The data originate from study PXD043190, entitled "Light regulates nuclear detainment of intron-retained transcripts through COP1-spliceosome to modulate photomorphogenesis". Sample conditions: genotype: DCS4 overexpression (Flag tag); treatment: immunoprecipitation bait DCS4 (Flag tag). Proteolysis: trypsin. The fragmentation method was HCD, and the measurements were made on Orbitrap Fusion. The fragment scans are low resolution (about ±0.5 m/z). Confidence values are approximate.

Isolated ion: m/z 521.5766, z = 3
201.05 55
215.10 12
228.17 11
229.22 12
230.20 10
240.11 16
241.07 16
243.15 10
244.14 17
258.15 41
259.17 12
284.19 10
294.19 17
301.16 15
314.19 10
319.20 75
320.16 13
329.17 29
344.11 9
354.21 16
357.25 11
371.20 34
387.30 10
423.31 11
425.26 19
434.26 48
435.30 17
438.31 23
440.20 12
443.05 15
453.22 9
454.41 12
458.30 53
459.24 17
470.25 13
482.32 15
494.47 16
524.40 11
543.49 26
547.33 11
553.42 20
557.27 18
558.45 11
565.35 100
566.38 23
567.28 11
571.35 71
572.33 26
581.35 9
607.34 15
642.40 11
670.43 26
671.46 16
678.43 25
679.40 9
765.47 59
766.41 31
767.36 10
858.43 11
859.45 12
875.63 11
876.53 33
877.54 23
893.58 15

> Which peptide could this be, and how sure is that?
AEQELVQSLMDYH
Certainty: almost certain, 99%

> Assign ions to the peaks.
mz,ion
201.05,b2
319.20,y2
329.17,b3
434.26,y3
435.30,y3 isotope
458.30,b4
459.24,b4 isotope
553.42,y9++ or b5-H2O
565.35,y4 or b10++
571.35,b5
572.33,b5 isotope
670.43,b6
678.43,y5
679.40,y5 isotope
765.47,y6
766.41,y6 isotope